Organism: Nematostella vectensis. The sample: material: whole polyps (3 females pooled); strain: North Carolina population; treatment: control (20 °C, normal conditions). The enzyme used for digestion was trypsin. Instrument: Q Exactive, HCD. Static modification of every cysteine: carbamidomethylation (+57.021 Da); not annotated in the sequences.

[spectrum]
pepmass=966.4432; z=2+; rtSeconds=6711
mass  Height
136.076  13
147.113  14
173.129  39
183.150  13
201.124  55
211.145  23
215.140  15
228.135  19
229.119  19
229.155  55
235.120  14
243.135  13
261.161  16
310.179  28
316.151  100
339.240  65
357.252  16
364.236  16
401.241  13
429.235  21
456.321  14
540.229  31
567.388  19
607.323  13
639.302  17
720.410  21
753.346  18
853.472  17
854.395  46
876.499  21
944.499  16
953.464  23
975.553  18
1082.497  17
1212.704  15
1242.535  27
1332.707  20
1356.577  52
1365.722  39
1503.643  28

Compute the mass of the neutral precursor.
1930.872 Da, where the mass equals 2 times (m/z − 1.00728).

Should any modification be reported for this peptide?
No modifications to list.

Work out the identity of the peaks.
147.113 (y1); 310.179 (y2); 540.229 (y4); 639.302 (y5); 753.346 (y6); 854.395 (y7); 953.464 (y8); 1082.497 (y9); 1242.535 (y10); 1356.577 (y11); 1503.643 (y12); 201.124 (b2); 316.151 (b3); 429.235 (b4); 173.129 (a2); 401.241 (a4); 229.119 (internal-LD); 261.161 (internal-LF); 136.076 (immonium Y)

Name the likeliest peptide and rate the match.
SLDLFNCEVTNVDDYK (99%)